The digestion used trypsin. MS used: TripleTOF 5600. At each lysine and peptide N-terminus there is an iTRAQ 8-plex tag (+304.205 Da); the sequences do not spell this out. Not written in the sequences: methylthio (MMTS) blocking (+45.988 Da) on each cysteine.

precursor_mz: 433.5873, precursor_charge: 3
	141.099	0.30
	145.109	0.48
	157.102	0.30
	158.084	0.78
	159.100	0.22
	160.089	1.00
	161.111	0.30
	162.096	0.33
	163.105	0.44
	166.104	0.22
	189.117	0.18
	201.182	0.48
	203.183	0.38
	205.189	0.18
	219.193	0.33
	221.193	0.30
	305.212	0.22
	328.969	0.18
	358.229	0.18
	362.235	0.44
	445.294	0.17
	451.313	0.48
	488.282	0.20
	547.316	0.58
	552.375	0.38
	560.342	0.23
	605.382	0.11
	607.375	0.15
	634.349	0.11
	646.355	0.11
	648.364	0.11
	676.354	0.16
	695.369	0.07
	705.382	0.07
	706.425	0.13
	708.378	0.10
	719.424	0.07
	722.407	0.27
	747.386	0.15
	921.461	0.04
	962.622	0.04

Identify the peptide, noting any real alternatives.
GANEATK, firm, 98%

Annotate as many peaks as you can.
m/z 305.212: whole tag
m/z 362.235: b1
m/z 451.313: y1
m/z 547.316: b3
m/z 552.375: y2
m/z 605.382: y3-H2O
m/z 648.364: a4
m/z 676.354: b4
m/z 747.386: b5

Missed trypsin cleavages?
Count: 0.

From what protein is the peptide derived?
NHP2-like protein 1 (SNU13, P55769), residues 38 to 44.

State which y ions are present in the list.
y1 and y2.